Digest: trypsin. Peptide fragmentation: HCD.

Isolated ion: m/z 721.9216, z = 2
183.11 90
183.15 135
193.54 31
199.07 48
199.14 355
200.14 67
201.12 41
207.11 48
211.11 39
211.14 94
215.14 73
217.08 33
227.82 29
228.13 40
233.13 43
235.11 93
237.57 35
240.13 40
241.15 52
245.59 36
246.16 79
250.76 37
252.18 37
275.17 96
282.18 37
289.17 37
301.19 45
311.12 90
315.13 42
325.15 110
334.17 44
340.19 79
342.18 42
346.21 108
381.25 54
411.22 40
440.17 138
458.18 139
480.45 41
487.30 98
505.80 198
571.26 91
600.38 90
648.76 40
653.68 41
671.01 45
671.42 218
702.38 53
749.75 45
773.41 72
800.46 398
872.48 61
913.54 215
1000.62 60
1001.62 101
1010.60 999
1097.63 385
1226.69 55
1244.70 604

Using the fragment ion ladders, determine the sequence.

The uncharged mass of the precursor at m/z 721.9216 (2+) is 1441.829 Da.

Stepping through the y ions from the C-terminus, beginning from water plus a proton (19.018):
y2 246.16: +227.14 = possibly A + R, or L/I + N, or Q + V
y4 487.30: +241.14 = possibly L/I + Q
y5 600.38: +113.08 = L/I
y6 671.42: +71.04 = A
y7 800.46: +129.04 = E
y8 913.54: +113.08 = L/I
y9 1010.60: +97.06 = P
y10 1097.63: +87.03 = S
y11 1244.70: +147.07 = F
Intact peptide (MH+) less the final y ion: 198.14 = possibly V + V

b ladder as read from the N-terminus, with a proton (1.007) as the base:
b2 199.14: +198.13 = possibly V + V
b3 346.21: +147.07 = F

Together the steps give <gap 198.13>FSPLEAL<gap 241.14><gap 227.14>, with each open stretch written as its mass. Leu and Ile weigh the same, so both are written L.

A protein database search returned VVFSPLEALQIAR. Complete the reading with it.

198.13 Da is VV, whose residues add up to 198.137.
241.14 Da is QI, whose residues add up to 241.143.
227.14 Da is AR, whose residues add up to 227.138.
Calculated mass 1441.829 Da; observed 1441.829 Da.

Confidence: confident, 99%
Interpreted peaks: 1010.60 -> y9, 1244.70 -> y11, 800.46 -> y7, 1097.63 -> y10, 199.14 -> b2, 671.42 -> y6, 913.54 -> y8, 505.80 -> y9^2, 183.15 -> internal PL-CO, 346.21 -> b3, 487.30 -> y4, 211.14 -> internal PL, 235.11 -> internal FS, 600.38 -> y5, 340.19 -> internal PLE, 246.16 -> y2, 1226.69 -> y11-H2O, 207.11 -> internal FS-CO, 334.17 -> internal VFS, 411.22 -> internal PLEA